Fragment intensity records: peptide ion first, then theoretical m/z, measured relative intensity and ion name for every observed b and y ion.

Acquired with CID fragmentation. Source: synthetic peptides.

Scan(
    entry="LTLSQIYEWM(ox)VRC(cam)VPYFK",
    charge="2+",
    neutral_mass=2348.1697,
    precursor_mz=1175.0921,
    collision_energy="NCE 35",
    mz=[415.255,457.245,543.314,554.297,608.304,653.366,656.398,701.344,813.396,819.461,847.397,898.447,903.939,948.504,967.968,969.497,1011.484,1028.505,1068.026,1068.566,1102.039,1118.550,1134.583,1215.601,1281.618,1380.687,1401.681,1530.723,1536.788,1693.786,1696.819,1795.887,1806.871,1892.940,1934.929],
    intensity=[0.01,0.05,0.03,1.00,0.01,0.05,0.06,0.02,0.11,0.02,0.02,0.04,0.04,0.07,0.04,0.33,0.13,0.05,0.08,0.29,0.07,0.06,0.31,0.13,0.03,0.07,0.28,0.09,0.08,0.17,0.09,0.69,0.04,0.01,0.01],
    annotation=["b4","y3","b5","y4","y9²⁺","y5","b6","y10²⁺","y6","b7","y12²⁺","b14²⁺","y13²⁺","b8","y14²⁺","y7","y15²⁺","b16²⁺","y16²⁺","y8","b17²⁺","y17²⁺","b9","y9","b10","b11","y10","y11","b12","y12","b13","b14","y13","b15","y14"]
)

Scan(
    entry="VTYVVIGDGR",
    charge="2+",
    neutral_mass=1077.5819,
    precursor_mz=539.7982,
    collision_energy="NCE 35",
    mz=[175.119,201.123,232.140,308.674,347.167,364.187,404.189,439.740,463.255,490.264,517.273,562.324,616.341,675.408,715.410,732.429,847.456,878.473,904.477,979.521],
    intensity=[0.01,0.09,0.11,0.01,0.21,0.11,1.00,0.27,0.43,0.03,0.70,0.39,0.77,0.66,0.25,0.16,0.07,0.50,0.02,0.02],
    annotation=["y1","b2","y2","y6²⁺","y3","b3","y4","y8²⁺","b4","y9²⁺","y5","b5","y6","b6","y7","b7","b8","y8","b9","y9"]
)

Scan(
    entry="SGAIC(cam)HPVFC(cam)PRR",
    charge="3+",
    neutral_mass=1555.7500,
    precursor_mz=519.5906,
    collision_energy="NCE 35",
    mz=[166.114,175.119,216.098,294.655,329.182,331.220,362.166,368.190,417.724,428.273,466.250,485.234,489.213,534.780,565.250,588.303,613.776,614.795,626.271,671.337,691.826,706.856,723.324,735.366,735.372,822.393,834.440,931.493,969.461,1068.552,1129.492],
    intensity=[0.01,0.02,0.09,0.01,0.04,0.01,0.01,0.02,0.02,0.02,0.25,0.01,0.04,0.35,0.01,0.01,0.01,1.00,0.06,0.40,0.02,0.15,0.01,0.05,0.05,0.01,0.01,0.01,0.01,0.01,0.01],
    annotation=["y2²⁺","y1","b3","y4²⁺","b4","y2","b7²⁺","y5²⁺","y6²⁺","y3","y7²⁺","b9²⁺","b5","y8²⁺","b10²⁺","y4","b11²⁺","y9²⁺","b6","y10²⁺","b12²⁺","y11²⁺","b7","y12²⁺","y5","b8","y6","y7","b9","y8","b10"]
)

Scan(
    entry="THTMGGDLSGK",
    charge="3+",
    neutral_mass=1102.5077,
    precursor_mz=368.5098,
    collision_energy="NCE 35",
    mz=[120.061,147.113,170.584,202.629,204.134,236.105,239.114,260.142,264.615,288.653,291.166,293.126,317.164,340.162,350.640,404.250,407.182,433.208,450.698,471.202,519.277,528.224,576.299,585.245,633.320,700.272,813.356],
    intensity=[0.01,0.05,0.03,0.12,0.07,0.03,0.03,0.08,0.05,0.12,0.80,0.06,0.12,0.07,1.00,0.22,0.41,0.03,0.10,0.10,0.11,0.07,0.04,0.05,0.16,0.16,0.01],
    annotation=["b2²⁺","y1","b3²⁺","y4²⁺","y2","b4²⁺","b2","y5²⁺","b5²⁺","y6²⁺","y3","b6²⁺","y7²⁺","b3","b7²⁺","y4","b8²⁺","y9²⁺","b9²⁺","b4","y5","b5","y6","b6","y7","b7","b8"]
)

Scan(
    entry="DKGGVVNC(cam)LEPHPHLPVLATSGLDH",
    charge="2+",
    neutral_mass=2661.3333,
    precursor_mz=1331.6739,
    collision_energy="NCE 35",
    mz=[441.209,457.241,528.241,556.309,629.289,630.341,670.352,678.867,700.326,702.340,747.397,813.410,827.412,830.383,912.479,925.473,943.467,982.015,997.002,1009.531,1017.533,1054.023,1068.057,1072.509,1103.557,1111.573,1122.615,1140.084,1153.092,1169.562,1181.602,1196.626,1210.113,1254.139,1259.674,1274.161,1306.621],
    intensity=[0.01,0.01,0.01,0.02,0.02,0.01,0.01,0.01,0.02,0.01,0.01,0.03,0.01,0.01,0.01,0.01,0.02,0.01,0.01,0.15,0.01,0.01,0.01,0.15,0.05,0.02,0.04,0.01,0.01,0.01,0.04,0.22,0.07,1.00,0.01,0.33,0.15],
    annotation=["y4","b5","y5","b6","y6","y12²⁺","b7","y13²⁺","y7","b13²⁺","y14²⁺","y8","b15²⁺","b8","y9","b17²⁺","b9","b18²⁺","y18²⁺","y10","b19²⁺","y19²⁺","b20²⁺","b10","y20²⁺","b21²⁺","y11","b22²⁺","y21²⁺","b11","y22²⁺","b23²⁺","y23²⁺","b24²⁺","y12","y24²⁺","b12"]
)

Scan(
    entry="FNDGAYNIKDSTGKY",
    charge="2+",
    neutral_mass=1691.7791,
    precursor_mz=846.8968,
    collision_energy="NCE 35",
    mz=[262.119,310.176,367.198,377.146,434.167,456.245,468.245,505.204,512.248,513.267,555.277,569.762,594.798,613.278,630.317,658.828,668.267,670.304,692.312,716.341,756.360,773.363,782.310,798.399,895.394,911.483,1023.489,1025.526,1138.516,1188.589,1225.548,1259.627,1316.648,1326.596,1383.618,1431.675,1511.713,1545.718],
    intensity=[0.05,0.06,0.09,0.09,0.02,0.01,0.06,0.08,0.01,0.02,0.36,0.01,0.06,0.01,0.02,1.00,0.07,0.39,0.01,0.58,0.70,0.22,0.08,0.66,0.22,0.26,0.05,0.53,0.45,0.63,0.13,0.11,0.23,0.21,0.19,0.13,0.01,0.01],
    annotation=["b2","y2","y3","b3","b4","y8²⁺","y4","b5","b9²⁺","y9²⁺","y5","b10²⁺","y10²⁺","b11²⁺","y11²⁺","y12²⁺","b6","y6","b13²⁺","y13²⁺","b14²⁺","y14²⁺","b7","y7","b8","y8","b9","y9","b10","y10","b11","y11","y12","b12","b13","y13","b14","y14"]
)

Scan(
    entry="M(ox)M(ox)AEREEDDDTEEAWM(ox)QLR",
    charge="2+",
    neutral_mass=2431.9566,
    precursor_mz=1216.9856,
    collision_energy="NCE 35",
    mz=[416.262,495.158,563.297,590.277,678.240,742.761,749.376,780.302,820.413,827.339,891.860,909.344,935.841,949.456,969.910,1009.358,1024.371,1069.950,1078.499,1129.930,1139.398,1179.546,1254.425,1294.573,1355.473,1409.600,1484.515,1524.627,1613.558,1653.670,1684.595,1782.712,1870.674,1938.813],
    intensity=[0.01,0.01,0.02,0.01,0.01,0.01,0.04,0.02,0.23,0.03,0.02,0.08,0.03,0.13,0.27,0.02,0.74,0.13,0.03,0.02,0.56,0.92,0.55,0.71,0.03,1.00,0.07,0.12,0.18,0.11,0.05,0.04,0.01,0.02],
    annotation=["y3","b4","y4","y9²⁺","b11²⁺","b12²⁺","y5","b6","y6","y13²⁺","y14²⁺","b7","b15²⁺","y7","y15²⁺","b16²⁺","b8","y17²⁺","y8","b18²⁺","b9","y9","b10","y10","b11","y11","b12","y12","b13","y13","b14","y14","b15","y15"]
)

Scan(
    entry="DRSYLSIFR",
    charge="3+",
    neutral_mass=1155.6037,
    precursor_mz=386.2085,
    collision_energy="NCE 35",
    mz=[161.597,175.119,180.087,218.139,261.619,261.655,272.135,318.161,318.197,322.187,359.167,361.677,399.729,418.219,435.271,443.245,491.753,521.296,522.231,522.303,635.315,635.388,722.347,835.431],
    intensity=[0.01,0.07,0.01,0.08,0.31,0.31,0.04,0.53,0.53,0.52,0.17,0.31,0.01,0.20,0.27,0.02,0.02,0.02,1.00,1.00,0.24,0.24,0.06,0.01],
    annotation=["y2²⁺","y1","b3²⁺","y3²⁺","b4²⁺","y4²⁺","b2","b5²⁺","y5²⁺","y2","b3","b6²⁺","y6²⁺","b7²⁺","y3","y7²⁺","b8²⁺","y8²⁺","b4","y4","b5","y5","b6","b7"]
)